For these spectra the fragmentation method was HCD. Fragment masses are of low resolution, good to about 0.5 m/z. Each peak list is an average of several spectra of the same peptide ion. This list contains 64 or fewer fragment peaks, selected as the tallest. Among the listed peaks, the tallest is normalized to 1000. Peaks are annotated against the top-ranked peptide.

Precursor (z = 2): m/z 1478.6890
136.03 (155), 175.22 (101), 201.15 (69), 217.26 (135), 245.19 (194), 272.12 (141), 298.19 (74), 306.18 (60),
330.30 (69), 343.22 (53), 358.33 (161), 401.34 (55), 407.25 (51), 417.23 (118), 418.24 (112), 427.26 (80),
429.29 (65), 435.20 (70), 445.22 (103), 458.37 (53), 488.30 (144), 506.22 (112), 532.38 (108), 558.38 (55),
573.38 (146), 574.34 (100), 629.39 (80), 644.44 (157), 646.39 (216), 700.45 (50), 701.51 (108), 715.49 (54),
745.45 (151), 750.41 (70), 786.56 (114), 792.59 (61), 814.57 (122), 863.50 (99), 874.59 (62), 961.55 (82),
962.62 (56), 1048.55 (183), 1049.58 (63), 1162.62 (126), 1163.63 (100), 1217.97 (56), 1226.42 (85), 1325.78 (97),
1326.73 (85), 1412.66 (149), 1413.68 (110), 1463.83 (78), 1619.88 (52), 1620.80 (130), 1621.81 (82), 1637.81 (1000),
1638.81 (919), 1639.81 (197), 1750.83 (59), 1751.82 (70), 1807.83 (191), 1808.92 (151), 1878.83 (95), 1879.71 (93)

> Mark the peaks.
175.22 [y1 +R]; 418.24 [y4 +GAD]; 532.38 [y5 +N]; 646.39 [y6 +N]; 745.45 [y7 +V]; 874.59 [y8 +E]; 961.55 [y9 +S]; 1048.55 [y10 +S]; 1162.62 [y11 +N]; 1325.78 [y12 +Y]; 1412.66 [y13 +S]; 1637.81 [y15 +PQ]; 1750.83 [y16 +L]; 1807.83 [y17 +G]; 1878.83 [y18 +A]; 1226.42 [y23^2]; 201.15 [b2 +EA]; 272.12 [b3 +A]; 435.20 [b4 +Y]; 506.22 [b5 +A]; 750.41 [b7 +PF]; 863.50 [b8 +I]; 343.22 [y3-H2O]; 401.34 [y4-NH3]; 629.39 [y6-NH3]; 1619.88 [y15-H2O]; 1620.80 [y15-NH3]; 417.23 [b4-H2O]; 488.30 [b5-H2O]; 407.25 [a4]; 136.03 [immonium Y]; 962.62 [y9+i]; 1049.58 [y10+i]; 1163.63 [y11+i]; 1326.73 [y12+i]; 1413.68 [y13+i]; 1621.81 [y15-NH3+i]; 1638.81 [y15+i]; 1751.82 [y16+i]; 1808.92 [y17+i]; 1879.71 [y18+i]

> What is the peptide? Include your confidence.
  EAAYAPFISQAGLPQSYNSSEVNNGADR | very high, 99%

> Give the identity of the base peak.
m/z 1637.81 is assigned as y15, that is, the last 15 residues (PQSYNSSEVNNGADR), charge 1+.

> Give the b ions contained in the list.
b2, b3, b4, b5, b7 and b8.

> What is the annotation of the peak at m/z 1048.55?
The m/z 1048.55 peak is y10, meaning the last 10 residues (SSEVNNGADR), charge 1+.

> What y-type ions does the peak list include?
y1, y4, y5, y6, y7, y8, y9, y10, y11, y12, y13, y15, y16, y17, y18 and y23.